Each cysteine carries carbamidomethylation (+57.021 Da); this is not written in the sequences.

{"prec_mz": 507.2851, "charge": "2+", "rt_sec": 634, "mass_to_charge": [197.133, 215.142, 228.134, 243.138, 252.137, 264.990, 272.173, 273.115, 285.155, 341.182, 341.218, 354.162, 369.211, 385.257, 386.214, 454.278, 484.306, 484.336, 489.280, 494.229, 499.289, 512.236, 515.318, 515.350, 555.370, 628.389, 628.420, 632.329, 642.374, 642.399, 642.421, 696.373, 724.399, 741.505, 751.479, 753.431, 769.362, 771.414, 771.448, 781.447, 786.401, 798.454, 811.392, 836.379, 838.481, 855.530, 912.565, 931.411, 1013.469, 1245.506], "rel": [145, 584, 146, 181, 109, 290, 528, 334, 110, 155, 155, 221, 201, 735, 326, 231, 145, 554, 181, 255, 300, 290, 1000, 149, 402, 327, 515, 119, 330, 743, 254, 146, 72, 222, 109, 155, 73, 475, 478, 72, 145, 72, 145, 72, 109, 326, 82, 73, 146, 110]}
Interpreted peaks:
- 272.17: y2 +PR
- 385.26: y3 +L
- 484.34: y4 +V
- 555.37: y5 +A
- 642.40: y6 +S
- 771.45: y7 +E
- 386.21: y7(2+)
- 243.14: b2 +EL
- 753.43: y7-18
- 354.16: b3-18
- 512.24: b5-18
- 724.40: b7-18
- 215.14: a2
Proposed sequence: ELESAVLPR 99%
Formula: C44H76N12O15
Mass error: +0.3 ppm
Bond coverage: 6 of 8
Observed mass: 1012.556 Da
Order taken from the database: E1-L2, P8-R9

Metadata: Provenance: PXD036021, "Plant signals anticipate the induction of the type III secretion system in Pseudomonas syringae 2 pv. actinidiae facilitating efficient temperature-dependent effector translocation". The sample comes from Pseudomonas syringae. The sample: material: culture supernatant (secretome); medium: hrp-inducing minimal medium (HIM). Digestion of the proteins employed trypsin. Recorded on TripleTOF 5600.